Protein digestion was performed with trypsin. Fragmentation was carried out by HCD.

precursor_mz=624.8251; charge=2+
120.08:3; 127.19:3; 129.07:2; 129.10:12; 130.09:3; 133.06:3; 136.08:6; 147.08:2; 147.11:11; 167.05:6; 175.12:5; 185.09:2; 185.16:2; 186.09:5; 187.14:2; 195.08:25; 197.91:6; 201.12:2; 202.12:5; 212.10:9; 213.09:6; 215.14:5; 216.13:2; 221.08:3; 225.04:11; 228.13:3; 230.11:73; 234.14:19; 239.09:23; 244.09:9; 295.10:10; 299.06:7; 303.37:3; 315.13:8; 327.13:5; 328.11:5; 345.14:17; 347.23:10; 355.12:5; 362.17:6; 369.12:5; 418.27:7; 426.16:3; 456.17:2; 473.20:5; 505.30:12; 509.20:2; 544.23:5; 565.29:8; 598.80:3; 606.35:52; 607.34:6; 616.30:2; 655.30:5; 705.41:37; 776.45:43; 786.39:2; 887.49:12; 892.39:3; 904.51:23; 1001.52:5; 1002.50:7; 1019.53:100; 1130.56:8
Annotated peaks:
ion	m/z
y1-H2O	129.10
y1-NH3	130.09
y1	147.11
int VT	201.12
a2	202.12
b2-H2O	212.10
b2-NH3	213.09
y2-H2O	216.13
b2	230.11
y2	234.14
int QD	244.09
int DQA	315.13
b3-H2O	327.13
b3-NH3	328.11
b3	345.14
y3	347.23
y4	418.27
b4-NH3	456.17
b4	473.20
y5	505.30
b5	544.23
y11-H2O 2+	565.29
y6	606.35
precursor-NH3 2+	616.30
y7	705.41
y8	776.45
y9-NH3	887.49
y9	904.51
y10-H2O	1001.52
y10-NH3	1002.50
y10	1019.53
y11-NH3	1130.56
Match: TQDQAVTSALSK
Match confidence: 99%
Mods: none; Elemental formula: C51H89N15O21; Monoisotopic mass: 1247.6357 Da; Order not fixed by the main ion series: T1-Q2